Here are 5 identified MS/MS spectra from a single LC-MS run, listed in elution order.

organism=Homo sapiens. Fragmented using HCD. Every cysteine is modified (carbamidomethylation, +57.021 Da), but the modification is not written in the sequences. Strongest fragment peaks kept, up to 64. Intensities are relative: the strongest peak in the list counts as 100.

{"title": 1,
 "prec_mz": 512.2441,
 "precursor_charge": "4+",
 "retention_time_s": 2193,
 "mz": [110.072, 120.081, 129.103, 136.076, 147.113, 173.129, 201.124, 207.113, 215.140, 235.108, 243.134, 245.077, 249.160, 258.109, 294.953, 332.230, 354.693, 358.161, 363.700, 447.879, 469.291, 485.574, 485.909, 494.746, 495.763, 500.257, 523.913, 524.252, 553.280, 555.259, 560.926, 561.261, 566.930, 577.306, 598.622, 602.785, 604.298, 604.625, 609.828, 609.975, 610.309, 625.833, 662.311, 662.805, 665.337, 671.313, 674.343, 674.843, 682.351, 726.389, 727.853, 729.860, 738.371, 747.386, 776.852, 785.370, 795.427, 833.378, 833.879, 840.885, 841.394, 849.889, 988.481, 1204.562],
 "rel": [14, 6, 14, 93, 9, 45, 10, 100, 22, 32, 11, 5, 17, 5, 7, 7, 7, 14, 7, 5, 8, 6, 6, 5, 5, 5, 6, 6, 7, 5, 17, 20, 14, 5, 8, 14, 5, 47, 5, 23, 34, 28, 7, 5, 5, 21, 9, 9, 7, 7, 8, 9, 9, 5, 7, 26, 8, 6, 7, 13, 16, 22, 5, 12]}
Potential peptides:
1) AYLEDLHSEFDEQHGKK (very high)
Elemental formula: C90H132N24O31
Precursor mass error: -0.8 ppm
Organism: Homo sapiens
Identified fragments: 147.113 [y1], 332.230 [y3], 469.291 [y4], 726.389 [y6], 363.700 [y6 2+], 988.481 [y8], 494.746 [y8 2+], 1204.562 [y10], 602.785 [y10 2+], 671.313 [y11 2+], 447.879 [y11 3+], 727.853 [y12 2+], 485.574 [y12 3+], 785.370 [y13 2+], 523.913 [y13 3+], 849.889 [y14 2+], 566.930 [y14 3+], 604.625 [y15 3+], 235.108 [b2], 129.103 [y1-H2O], 354.693 [y6-H2O 2+], 662.311 [y11-H2O 2+], 662.805 [y11-NH3 2+], 776.852 [y13-NH3 2+], 840.885 [y14-H2O 2+], 207.113 [a2], 215.140 [LE-CO internal], 243.134 [LE internal], 245.077 [ED internal], 258.109 [EQ internal], 358.161 [LED internal], 110.072 [Imm-H], 120.081 [Imm-F], 136.076 [Imm-Y], 485.909 [y12 3+ isotope], 524.252 [y13 3+ isotope], 841.394 [y14-H2O 2+ isotope]

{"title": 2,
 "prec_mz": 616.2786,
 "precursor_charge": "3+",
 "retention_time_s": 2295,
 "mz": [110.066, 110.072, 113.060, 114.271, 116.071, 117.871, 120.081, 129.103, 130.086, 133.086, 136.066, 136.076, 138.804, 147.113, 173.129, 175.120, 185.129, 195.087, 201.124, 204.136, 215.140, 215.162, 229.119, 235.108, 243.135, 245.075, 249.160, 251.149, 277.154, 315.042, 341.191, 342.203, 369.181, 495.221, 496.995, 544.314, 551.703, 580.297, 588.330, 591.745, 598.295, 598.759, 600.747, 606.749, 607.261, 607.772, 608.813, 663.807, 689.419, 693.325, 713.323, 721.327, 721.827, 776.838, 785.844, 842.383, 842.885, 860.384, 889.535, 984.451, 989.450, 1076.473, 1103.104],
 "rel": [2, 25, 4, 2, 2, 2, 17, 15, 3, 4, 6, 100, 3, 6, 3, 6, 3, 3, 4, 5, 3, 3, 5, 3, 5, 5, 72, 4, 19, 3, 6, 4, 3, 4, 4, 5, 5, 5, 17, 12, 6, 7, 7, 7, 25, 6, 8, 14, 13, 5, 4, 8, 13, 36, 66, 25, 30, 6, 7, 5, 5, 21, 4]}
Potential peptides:
1) YLEDLHSEFDEQHGK (very high)
Elemental formula: C81H115N21O29
Precursor mass error: -1.6 ppm
Organism: Homo sapiens
Identified fragments: 147.113 [y1], 204.136 [y2], 341.191 [y3], 598.295 [y5], 713.323 [y6], 860.384 [y7], 989.450 [y8], 495.221 [y8 2+], 1076.473 [y9], 607.261 [y10 2+], 663.807 [y11 2+], 721.327 [y12 2+], 785.844 [y13 2+], 842.383 [y14 2+], 277.154 [b2], 129.103 [y1-H2O], 130.086 [y1-NH3], 598.759 [y10-NH3 2+], 776.838 [y13-H2O 2+], 249.160 [a2], 195.087 [HG internal], 201.124 [DL-CO internal], 215.140 [LE-CO internal], 229.119 [DL internal], 243.135 [LE internal], 245.075 [ED internal], 251.149 [LH internal], 110.072 [Imm-H], 120.081 [Imm-F], 136.076 [Imm-Y], 721.827 [y12 2+ isotope], 842.885 [y14 2+ isotope]

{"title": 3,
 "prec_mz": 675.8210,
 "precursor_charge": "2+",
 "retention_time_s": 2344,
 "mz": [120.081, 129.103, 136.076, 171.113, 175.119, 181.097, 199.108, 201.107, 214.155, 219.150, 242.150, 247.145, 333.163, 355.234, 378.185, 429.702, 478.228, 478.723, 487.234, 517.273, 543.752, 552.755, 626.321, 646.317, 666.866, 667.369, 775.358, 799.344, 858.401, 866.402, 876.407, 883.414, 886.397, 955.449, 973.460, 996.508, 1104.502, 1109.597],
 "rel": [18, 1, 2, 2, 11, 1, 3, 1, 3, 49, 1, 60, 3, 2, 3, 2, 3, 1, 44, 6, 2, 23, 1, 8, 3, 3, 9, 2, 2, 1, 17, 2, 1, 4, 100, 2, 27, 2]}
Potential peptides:
1) FVMPTEENIDR (very high)
Elemental formula: C58H91N15O20S
Precursor mass error: -0.8 ppm
Organism: Homo sapiens
Identified fragments: 175.119 [y1], 517.273 [y4], 646.317 [y5], 775.358 [y6], 876.407 [y7], 973.460 [y8], 487.234 [y8 2+], 1104.502 [y9], 552.755 [y9 2+], 247.145 [b2], 378.185 [b3], 858.401 [y7-H2O], 429.702 [y7-H2O 2+], 955.449 [y8-H2O], 478.228 [y8-H2O 2+], 478.723 [y8-NH3 2+], 543.752 [y9-H2O 2+], 219.150 [a2], 171.113 [PT-CO internal], 181.097 [PT-H2O internal], 199.108 [PT internal], 120.081 [Imm-F]

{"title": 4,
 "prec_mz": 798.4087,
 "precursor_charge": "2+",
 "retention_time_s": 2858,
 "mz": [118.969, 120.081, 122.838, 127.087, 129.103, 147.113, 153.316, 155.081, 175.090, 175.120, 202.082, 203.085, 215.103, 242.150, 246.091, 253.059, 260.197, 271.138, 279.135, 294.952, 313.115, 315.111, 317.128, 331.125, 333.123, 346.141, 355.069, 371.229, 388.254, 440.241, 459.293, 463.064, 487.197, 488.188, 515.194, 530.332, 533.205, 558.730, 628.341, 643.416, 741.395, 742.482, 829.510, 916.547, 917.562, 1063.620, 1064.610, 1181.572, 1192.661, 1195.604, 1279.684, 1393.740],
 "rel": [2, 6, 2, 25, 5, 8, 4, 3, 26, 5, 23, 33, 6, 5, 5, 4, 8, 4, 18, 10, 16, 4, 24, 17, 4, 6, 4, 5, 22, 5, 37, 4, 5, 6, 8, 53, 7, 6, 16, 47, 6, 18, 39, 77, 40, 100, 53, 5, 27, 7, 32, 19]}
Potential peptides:
1) AMNSEFSSVLAAQLK (very high)
Elemental formula: C69H114N18O23S
Precursor mass error: +0.2 ppm
Organism: Homo sapiens
Identified fragments: 147.113 [y1], 260.197 [y2], 388.254 [y3], 459.293 [y4], 530.332 [y5], 643.416 [y6], 742.482 [y7], 829.510 [y8], 916.547 [y9], 1063.620 [y10], 1192.661 [y11], 1279.684 [y12], 1393.740 [y13], 203.085 [b2], 317.128 [b3], 533.205 [b5], 129.103 [y1-H2O], 371.229 [y3-NH3], 515.194 [b5-H2O], 175.090 [a2], 202.082 [NS internal], 242.150 [QL internal], 246.091 [MN internal], 271.138 [AAQ internal], 313.115 [NSE-H2O internal], 315.111 [MNS-H2O internal], 331.125 [NSE internal], 333.123 [MNS internal], 120.081 [Imm-F]

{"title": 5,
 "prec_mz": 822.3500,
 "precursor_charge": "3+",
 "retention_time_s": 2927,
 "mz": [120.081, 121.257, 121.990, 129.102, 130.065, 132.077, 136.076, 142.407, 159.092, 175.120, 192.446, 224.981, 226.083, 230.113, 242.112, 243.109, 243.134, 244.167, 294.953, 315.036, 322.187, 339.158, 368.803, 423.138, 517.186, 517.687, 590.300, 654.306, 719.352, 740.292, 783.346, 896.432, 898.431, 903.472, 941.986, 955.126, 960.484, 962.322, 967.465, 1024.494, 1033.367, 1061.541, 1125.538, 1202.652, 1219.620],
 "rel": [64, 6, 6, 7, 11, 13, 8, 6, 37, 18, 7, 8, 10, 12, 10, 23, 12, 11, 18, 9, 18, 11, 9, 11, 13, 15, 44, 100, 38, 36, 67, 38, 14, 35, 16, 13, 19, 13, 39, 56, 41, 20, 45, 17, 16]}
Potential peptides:
1) QGQCGSCWAFSATGALEGQM(+15.99)FR (high)
Elemental formula: C103H153N31O34S3
Precursor mass error: -3.1 ppm
Organism: Homo sapiens
Identified fragments: 175.120 [y1], 322.187 [y2], 654.306 [y5], 783.346 [y6], 896.432 [y7], 967.465 [y8], 1024.494 [y9], 1125.538 [y10], 719.352 [y6-CH4SO], 903.472 [y8-CH4SO], 1061.541 [y10-CH4SO], 230.113 [ATG internal], 243.134 [LE internal], 120.081 [Imm-F], 159.092 [Imm-W]